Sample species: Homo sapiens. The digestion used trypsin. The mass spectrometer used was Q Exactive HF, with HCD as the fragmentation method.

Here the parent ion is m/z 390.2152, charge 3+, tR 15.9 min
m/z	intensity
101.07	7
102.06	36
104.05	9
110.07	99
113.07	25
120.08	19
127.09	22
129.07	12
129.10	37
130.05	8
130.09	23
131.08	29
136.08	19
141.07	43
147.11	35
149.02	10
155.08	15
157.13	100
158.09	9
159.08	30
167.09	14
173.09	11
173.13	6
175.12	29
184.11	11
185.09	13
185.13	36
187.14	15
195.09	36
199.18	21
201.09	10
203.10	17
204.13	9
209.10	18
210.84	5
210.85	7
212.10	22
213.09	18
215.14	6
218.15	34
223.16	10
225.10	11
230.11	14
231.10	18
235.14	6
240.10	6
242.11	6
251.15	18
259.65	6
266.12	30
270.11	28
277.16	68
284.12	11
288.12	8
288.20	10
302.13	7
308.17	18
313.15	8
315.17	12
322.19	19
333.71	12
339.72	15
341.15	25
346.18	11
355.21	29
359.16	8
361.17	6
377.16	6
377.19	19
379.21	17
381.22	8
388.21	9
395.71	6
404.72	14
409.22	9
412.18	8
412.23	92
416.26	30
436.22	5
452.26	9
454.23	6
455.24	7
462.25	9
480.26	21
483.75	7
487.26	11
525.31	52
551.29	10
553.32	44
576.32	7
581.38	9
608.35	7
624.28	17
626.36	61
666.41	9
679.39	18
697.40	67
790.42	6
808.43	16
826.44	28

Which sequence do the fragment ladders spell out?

With a charge of 3+, the precursor at m/z 390.2152 amounts to 1167.624 Da as a neutral molecule.

The y ladder begins at 19.018 (water plus a proton) and is read from the C-terminus:
y1 147.11: +128.09 = K
y2 218.15: +71.04 = A
y3 355.21: +137.06 = H
y4 412.23: +57.02 = G
y5 525.31: +113.08 = L/I
y6 626.36: +101.05 = T
y7 697.40: +71.04 = A
y8 826.44: +129.04 = E
MH+ minus the last y ion: 342.19 = possibly R + W

What the steps support is <342.19>EATLGHAK; they leave the rest open. Each L may be isoleucine.

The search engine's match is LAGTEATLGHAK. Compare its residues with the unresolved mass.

342.19 = LAGT (calculated 342.190)
Its calculated mass is 1167.625 Da, and the precursor gives 1167.624.

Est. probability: 99%
Identified fragments: 157.13: a2, 110.07: imm H, 412.23: y4, 697.40: y7, 626.36: y6, 525.31: y5, 129.10: y1-H2O, 185.13: b2, 102.06: imm E, 147.11: y1, 218.15: y2, 266.12: internal GHA, 355.21: y3, 826.44: y8, 270.11: internal GTE-H2O, 130.09: y1-NH3, 212.10: internal AGT-H2O, 308.17: internal LGH, 679.39: y7-H2O, 379.21: internal LGHA, 808.43: y8-H2O, 230.11: internal AGT, 404.72: y8-H2O 2+, 284.12: internal TEA-H2O, 409.22: internal TLGH, 359.16: internal AGTE, 288.12: internal GTE, 455.24: y9-H2O 2+, 608.35: y6-H2O, 302.13: internal TEA, 483.75: y10-H2O 2+, 454.23: b5-H2O